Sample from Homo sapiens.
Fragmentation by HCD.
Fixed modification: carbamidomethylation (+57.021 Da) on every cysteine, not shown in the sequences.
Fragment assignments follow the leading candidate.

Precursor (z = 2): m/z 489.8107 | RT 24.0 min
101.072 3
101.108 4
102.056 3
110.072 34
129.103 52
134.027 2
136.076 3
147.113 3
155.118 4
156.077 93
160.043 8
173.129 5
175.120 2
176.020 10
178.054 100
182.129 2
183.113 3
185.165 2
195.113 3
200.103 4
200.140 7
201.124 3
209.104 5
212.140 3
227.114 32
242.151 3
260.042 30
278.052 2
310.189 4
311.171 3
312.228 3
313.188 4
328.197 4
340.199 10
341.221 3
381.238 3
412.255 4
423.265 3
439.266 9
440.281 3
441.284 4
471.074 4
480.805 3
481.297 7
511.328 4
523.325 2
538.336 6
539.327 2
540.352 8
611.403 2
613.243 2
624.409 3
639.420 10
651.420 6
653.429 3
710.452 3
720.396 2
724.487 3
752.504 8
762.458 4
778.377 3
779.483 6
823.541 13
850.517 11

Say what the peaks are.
{"y1": 156.077, "y2": 227.114, "y3": 340.199, "y4": 439.266, "y5": 538.336, "y6": 651.420, "y7": 779.483, "y8": 850.517, "b2": 200.140, "b3": 328.197, "b4": 441.284, "b5": 540.352, "b6": 639.420, "b7": 752.504, "b8": 823.541, "y2-18": 209.104, "y7-17": 762.458, "b2-18": 182.129, "b2-17": 183.113, "b3-18": 310.189, "b3-17": 311.171, "b4-18^2": 212.140, "b5-17": 523.325, "a1": 101.108, "prec-18^2": 480.805, "prec-17^2": 481.297, "int(AQ)": 200.103, "int(QL)": 242.151, "int(LVV)": 312.228, "int(AQL)": 313.188, "int(QLV)": 341.221, "int(AQLV)": 412.255, "Q immonium": 101.072, "H immonium": 110.072}

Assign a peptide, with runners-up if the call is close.
* KAQLVVIAH (99%)

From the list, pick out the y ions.
y1, y2, y3, y4, y5, y6, y7 and y8.

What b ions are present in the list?
b2, b3, b4, b5, b6, b7 and b8.

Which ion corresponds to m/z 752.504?
Ion: b7. m/z: 752.504. Corresponds to the first 7 residues (KAQLVVI), charge 1+.